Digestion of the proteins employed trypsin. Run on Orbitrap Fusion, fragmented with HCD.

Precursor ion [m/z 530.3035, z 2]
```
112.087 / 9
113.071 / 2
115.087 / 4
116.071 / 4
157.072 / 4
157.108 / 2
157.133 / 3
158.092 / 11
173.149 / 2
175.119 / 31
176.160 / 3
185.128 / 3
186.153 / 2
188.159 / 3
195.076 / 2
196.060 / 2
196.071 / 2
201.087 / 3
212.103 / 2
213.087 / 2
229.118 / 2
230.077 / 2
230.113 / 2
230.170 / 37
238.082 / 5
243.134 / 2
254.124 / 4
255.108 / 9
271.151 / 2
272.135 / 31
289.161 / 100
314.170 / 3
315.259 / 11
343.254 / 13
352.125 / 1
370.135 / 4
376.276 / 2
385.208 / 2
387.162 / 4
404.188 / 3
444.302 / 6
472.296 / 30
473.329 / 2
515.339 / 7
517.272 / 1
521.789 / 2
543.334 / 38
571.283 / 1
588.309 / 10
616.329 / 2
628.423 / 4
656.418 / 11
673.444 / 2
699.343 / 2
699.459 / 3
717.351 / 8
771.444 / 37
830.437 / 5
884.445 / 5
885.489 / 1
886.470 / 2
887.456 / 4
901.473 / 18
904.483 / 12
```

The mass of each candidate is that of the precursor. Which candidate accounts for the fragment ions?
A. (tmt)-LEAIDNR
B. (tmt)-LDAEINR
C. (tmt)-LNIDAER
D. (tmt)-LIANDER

A fits best. b and y ions that find a matching peak: 12 for A, 6 for B, 4 for C and 4 for D.

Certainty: near certain, 99%
Assignments: 175.12: y1, 289.16: y2, 404.19: y3, 517.27: y4, 588.31: y5, 717.35: y6, 343.25: b1, 472.30: b2, 543.33: b3, 656.42: b4, 771.44: b5, 885.49: b6, 157.11: y1-H2O, 158.09: y1-NH3, 271.15: y2-H2O, 272.14: y2-NH3, 387.16: y3-NH3, 571.28: y5-NH3, 699.34: y6-H2O, 315.26: a1, 444.30: a2, 515.34: a3, 628.42: a4, 521.79: prec-NH3(2+), 157.13: int AI-CO, 185.13: int AI, 201.09: int EA, 229.12: int ID, 230.08: int DN, 314.17: int EAI, 112.09: imm. R-NH3, 230.17: intact tag